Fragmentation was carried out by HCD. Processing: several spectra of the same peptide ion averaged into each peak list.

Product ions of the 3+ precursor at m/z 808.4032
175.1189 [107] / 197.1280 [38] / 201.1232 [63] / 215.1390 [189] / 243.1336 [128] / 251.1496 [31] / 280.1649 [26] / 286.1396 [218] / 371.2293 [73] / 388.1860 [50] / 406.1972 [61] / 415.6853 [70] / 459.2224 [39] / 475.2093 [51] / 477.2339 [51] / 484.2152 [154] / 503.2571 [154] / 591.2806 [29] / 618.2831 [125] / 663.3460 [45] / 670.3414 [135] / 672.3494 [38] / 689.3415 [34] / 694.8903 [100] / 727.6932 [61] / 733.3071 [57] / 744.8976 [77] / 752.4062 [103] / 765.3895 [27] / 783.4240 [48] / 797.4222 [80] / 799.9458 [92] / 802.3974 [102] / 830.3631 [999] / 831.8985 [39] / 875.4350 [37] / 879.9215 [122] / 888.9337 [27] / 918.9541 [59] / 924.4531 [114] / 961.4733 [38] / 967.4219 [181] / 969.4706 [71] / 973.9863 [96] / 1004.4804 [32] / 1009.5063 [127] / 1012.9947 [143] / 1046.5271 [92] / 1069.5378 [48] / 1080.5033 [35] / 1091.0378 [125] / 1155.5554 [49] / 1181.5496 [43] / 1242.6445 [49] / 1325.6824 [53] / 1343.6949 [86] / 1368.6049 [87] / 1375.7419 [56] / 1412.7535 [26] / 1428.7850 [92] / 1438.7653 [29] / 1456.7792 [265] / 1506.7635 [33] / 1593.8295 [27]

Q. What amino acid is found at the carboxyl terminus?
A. Arginine, written R.

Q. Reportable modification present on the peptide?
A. Nope.

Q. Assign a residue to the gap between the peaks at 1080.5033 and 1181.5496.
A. Subtraction gives 101.0463, which matches the residue mass of threonine (T) (101.0477).

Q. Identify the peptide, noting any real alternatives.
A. ELYAVANREPVTIHPDDAQER
How sure: confident, 99%
Lower-ranked matches: nothing close

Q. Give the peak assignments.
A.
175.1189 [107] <y_1> / 197.1280 [38] <internal PV> / 201.1232 [63] <internal VT> / 215.1390 [189] <a_2> / 243.1336 [128] <b_2> / 251.1496 [31] <internal IH> / 280.1649 [26] <?> / 286.1396 [218] <?> / 371.2293 [73] <?> / 388.1860 [50] <b_3-H2O> / 406.1972 [61] <b_3> / 415.6853 [70] <y_7++> / 459.2224 [39] <b_4-H2O> / 475.2093 [51] <y_8-H2O++> / 477.2339 [51] <b_4> / 484.2152 [154] <y_8++> / 503.2571 [154] <y_4> / 591.2806 [29] <y_10++> / 618.2831 [125] <y_5> / 663.3460 [45] <b_12-H2O++> / 670.3414 [135] <?> / 672.3494 [38] <b_12++> / 689.3415 [34] <y_12++> / 694.8903 [100] <?> / 727.6932 [61] <y_19+++> / 733.3071 [57] <y_6> / 744.8976 [77] <?> / 752.4062 [103] <?> / 765.3895 [27] <y_20+++> / 783.4240 [48] <?> / 797.4222 [80] <b_14++> / 799.9458 [92] <?> / 802.3974 [102] <prec-H2O+++> / 830.3631 [999] <y_7> / 831.8985 [39] <?> / 875.4350 [37] <?> / 879.9215 [122] <y_15-H2O++> / 888.9337 [27] <y_15++> / 918.9541 [59] <?> / 924.4531 [114] <y_16++> / 961.4733 [38] <?> / 967.4219 [181] <y_8> / 969.4706 [71] <?> / 973.9863 [96] <y_17++> / 1004.4804 [32] <?> / 1009.5063 [127] <y_18++> / 1012.9947 [143] <?> / 1046.5271 [92] <b_9> / 1069.5378 [48] <?> / 1080.5033 [35] <y_9> / 1091.0378 [125] <y_19++> / 1155.5554 [49] <?> / 1181.5496 [43] <y_10> / 1242.6445 [49] <b_11> / 1325.6824 [53] <b_12-H2O> / 1343.6949 [86] <b_12> / 1368.6049 [87] <?> / 1375.7419 [56] <?> / 1412.7535 [26] <?> / 1428.7850 [92] <a_13> / 1438.7653 [29] <b_13-H2O> / 1456.7792 [265] <b_13> / 1506.7635 [33] <?> / 1593.8295 [27] <b_14>